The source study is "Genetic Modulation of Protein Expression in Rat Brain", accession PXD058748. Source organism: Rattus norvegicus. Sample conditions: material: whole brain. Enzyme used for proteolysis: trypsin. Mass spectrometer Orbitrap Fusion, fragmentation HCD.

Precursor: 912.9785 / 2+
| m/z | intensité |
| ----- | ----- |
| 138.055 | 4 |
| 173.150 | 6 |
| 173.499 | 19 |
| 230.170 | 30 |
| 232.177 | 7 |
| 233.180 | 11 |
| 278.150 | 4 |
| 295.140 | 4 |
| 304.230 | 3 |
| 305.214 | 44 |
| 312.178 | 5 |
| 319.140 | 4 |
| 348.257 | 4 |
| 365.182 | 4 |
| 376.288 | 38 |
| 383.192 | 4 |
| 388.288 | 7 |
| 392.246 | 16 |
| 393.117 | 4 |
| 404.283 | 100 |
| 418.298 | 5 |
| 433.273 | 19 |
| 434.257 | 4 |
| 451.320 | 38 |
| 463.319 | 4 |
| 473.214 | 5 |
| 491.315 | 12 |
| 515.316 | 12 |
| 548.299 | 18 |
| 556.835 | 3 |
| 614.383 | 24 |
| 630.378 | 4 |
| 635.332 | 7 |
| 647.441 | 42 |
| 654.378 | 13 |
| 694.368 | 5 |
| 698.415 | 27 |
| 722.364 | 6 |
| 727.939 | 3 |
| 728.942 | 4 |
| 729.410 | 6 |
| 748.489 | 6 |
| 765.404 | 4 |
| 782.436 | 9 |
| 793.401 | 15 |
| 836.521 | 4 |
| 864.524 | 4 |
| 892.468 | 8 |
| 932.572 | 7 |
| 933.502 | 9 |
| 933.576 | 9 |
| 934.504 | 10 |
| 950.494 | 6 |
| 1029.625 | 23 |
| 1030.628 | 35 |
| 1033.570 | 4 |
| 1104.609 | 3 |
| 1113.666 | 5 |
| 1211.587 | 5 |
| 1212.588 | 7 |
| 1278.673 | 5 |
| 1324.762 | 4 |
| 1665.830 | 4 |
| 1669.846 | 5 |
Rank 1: (+304.21)-QDSSAVGFDYK(+304.21) [0.90]
Modifications: a TMTpro tag on the N-terminus and a TMTpro tag on K11
Calculated mass: 1823.9551 Da
Bond coverage: 9 of 10
Protein's organism: Rattus norvegicus
Precursor neutral mass: 1823.942 Da
Residues the ladder does not order: G7-F8
Fragment matches:
305.214  intact tag
433.273  b1
451.320  y1
548.299  b2
614.383  y2
635.332  b3
694.368  a4
722.364  b4
729.410  y3
765.404  a5
793.401  b5
892.468  b6
933.502  y5
934.504  y5 13C
1211.587  b9